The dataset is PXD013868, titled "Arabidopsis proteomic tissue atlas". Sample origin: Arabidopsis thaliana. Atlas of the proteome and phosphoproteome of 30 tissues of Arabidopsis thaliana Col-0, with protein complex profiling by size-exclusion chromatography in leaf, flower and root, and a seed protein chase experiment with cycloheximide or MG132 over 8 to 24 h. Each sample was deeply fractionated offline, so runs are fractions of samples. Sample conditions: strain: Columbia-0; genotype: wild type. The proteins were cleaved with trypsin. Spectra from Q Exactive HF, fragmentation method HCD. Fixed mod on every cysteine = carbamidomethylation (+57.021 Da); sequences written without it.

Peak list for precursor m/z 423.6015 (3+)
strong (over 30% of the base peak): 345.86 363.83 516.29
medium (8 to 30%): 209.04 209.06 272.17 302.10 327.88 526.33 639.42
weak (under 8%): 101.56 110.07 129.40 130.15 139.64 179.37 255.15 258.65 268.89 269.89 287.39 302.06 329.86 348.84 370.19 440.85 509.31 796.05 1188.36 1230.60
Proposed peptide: KLAVNLIPFPR picked at isotope +1 (fairly confident, 85%)
Modifications: none
Explained intensity: 35%
Bond coverage: 4 of 10
Measured neutral mass: 1267.783 Da (M+1 peak)
Stretches of unproven order: K1-N5, P8-F9, P10-R11
Marked peaks:
| m/z | ion |
|---|---|
| 272.17 | y2 +PR |
| 516.29 | y4 +PF |
| 258.65 | y4^2+ |
| 526.33 | b5 |
| 639.42 | b6 +L |
| 255.15 | y2-NH3 |
| 509.31 | b5-NH3 |